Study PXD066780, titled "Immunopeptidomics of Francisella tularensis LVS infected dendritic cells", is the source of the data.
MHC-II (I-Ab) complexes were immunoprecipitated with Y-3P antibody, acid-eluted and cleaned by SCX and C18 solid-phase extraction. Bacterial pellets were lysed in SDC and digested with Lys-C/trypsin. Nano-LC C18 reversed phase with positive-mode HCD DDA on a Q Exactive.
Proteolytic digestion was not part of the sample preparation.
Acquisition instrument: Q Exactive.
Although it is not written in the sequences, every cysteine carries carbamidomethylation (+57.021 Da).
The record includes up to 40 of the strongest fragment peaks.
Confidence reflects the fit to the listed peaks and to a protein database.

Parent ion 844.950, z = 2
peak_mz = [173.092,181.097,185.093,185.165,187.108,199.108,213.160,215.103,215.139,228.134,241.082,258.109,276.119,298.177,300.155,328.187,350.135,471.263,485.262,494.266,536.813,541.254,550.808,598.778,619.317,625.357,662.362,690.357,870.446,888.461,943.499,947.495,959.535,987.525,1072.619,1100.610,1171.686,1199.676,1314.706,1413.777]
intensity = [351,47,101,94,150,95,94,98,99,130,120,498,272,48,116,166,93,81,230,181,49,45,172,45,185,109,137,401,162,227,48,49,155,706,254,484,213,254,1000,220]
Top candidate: GERYIAPTVLVDVQE (very high)
Chemical formula: C75H121N19O25; Theoretical neutral mass: 1687.8781 Da; Intensity explained: 85%; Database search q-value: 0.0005
Fragment annotation:
276.119	y2
619.317	b5
690.357	b6
888.461	b8
987.525	b9
494.266	b9²⁺
1100.610	b10
550.808	b10²⁺
1199.676	b11
1314.706	b12
1413.777	b13
258.109	y2-H2O
870.446	b8-H2O
485.262	b9-H2O²⁺
662.362	a6
959.535	a9
1072.619	a10
1171.686	a11
181.097	int PT-H2O
185.165	int VL-CO
187.108	int VD-CO
199.108	int PT
213.160	int VL
215.103	int VD
228.134	int VQ
298.177	int PTV
328.187	int LVD
625.357	int PTVLVD